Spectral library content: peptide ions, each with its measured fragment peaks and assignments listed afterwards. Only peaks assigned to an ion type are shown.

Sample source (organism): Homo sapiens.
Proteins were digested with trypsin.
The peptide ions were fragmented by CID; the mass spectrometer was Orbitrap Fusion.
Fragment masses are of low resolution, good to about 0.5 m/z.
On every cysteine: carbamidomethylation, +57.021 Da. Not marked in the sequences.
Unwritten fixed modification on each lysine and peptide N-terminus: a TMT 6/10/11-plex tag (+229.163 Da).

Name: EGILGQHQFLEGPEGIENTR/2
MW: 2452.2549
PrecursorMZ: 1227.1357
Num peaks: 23
529.37 160 b3
642.46 133 b4
689.43 337 y6
690.36 166 y6 13C
827.52 234 b6
828.55 120 b6 13C
915.50 133 y8
964.55 193 b7
965.59 98 b7 13C
972.55 999 y9
973.51 663 y9 13C
1092.64 195 b8
1093.66 166 b8 13C
1101.59 122 y10
1239.72 116 b9
1352.74 106 b10
1361.67 195 y12
1362.73 195 y12 13C
1481.88 401 b11
1489.88 118 y13
1538.88 97 b12
1626.86 151 y14
1764.84 110 b14
ID confidence: secure, 99%

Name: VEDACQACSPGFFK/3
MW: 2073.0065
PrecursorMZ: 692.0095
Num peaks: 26
376.30 299 y1
412.70 697 y5²⁺
456.49 382 y6²⁺
466.81 152 b6²⁺
502.43 717 b7²⁺
523.36 929 y2
524.36 284 y2 13C
536.54 294 y7²⁺
625.78 122 b9²⁺
626.45 125 b4-H2O
670.48 151 y3
702.97 130 b11²⁺
727.51 155 y4
776.59 999 b12²⁺
824.53 923 y5
825.51 426 y5 13C
850.10 313 b13²⁺
911.54 277 y6
912.56 121 y6 13C
932.50 129 b6
1003.49 198 b7
1004.51 115 b7 13C
1163.52 238 b8
1164.51 132 b8 13C
1250.58 471 b9
1251.57 228 b9 13C
ID confidence: secure, 99%

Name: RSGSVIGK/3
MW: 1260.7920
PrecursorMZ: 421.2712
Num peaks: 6
266.09 367 b3²⁺
376.27 390 y1
415.20 938 b6²⁺ or y2-H2O
433.33 999 y2
473.46 258 b2
546.35 353 y3
ID confidence: secure, 99%

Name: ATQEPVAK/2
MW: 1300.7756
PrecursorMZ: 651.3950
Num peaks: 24
273.22 92 a1
301.20 184 b1
376.29 267 y1
402.21 166 b2
447.34 306 y2
502.34 80 a3
530.35 325 b3
631.42 295 a4
642.63 452 p-H2O²⁺
643.47 999 y4
644.44 240 y4 13C
659.35 606 b4
660.32 199 b4 13C
754.47 108 y5-H2O
772.48 212 y5
773.50 78 y5 13C
855.51 156 b6
856.49 93 b6 13C
883.55 80 y6-NH3
900.59 109 y6
926.57 156 b7
927.53 102 b7 13C
1001.64 307 y7
1002.59 176 y7 13C
ID confidence: secure, 99%